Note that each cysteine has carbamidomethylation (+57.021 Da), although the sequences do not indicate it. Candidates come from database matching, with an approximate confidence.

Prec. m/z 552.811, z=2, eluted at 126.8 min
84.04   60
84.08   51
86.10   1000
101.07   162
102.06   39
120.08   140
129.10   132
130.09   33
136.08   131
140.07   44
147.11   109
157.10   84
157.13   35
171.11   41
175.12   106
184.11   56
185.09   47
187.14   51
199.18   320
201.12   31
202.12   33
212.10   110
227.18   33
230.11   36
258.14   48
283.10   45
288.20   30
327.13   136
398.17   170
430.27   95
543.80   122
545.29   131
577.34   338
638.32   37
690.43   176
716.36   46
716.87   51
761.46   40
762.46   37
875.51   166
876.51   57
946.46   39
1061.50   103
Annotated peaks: 84.04 Q-NH3 immonium, 86.10 L/I immonium, 101.07 a1, 120.08 F immonium, 175.12 y1, 202.12 a2, 212.10 b2-H2O, 230.11 b2, 288.20 y2, 327.13 b3-NH3, 398.17 b4-NH3, 430.27 y4, 543.80 prec-H2O++, 577.34 y5, 690.43 y6, 761.46 y7, 875.51 y8
Likeliest peptide: QTNAIFAAIR (high)
Bond coverage: 7 of 9
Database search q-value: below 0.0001
Residues the ladder does not order: Q1-T2

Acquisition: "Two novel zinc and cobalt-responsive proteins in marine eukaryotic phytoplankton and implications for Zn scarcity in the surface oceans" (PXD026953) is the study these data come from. The protease here was trypsin. Analysis was carried out on Q Exactive.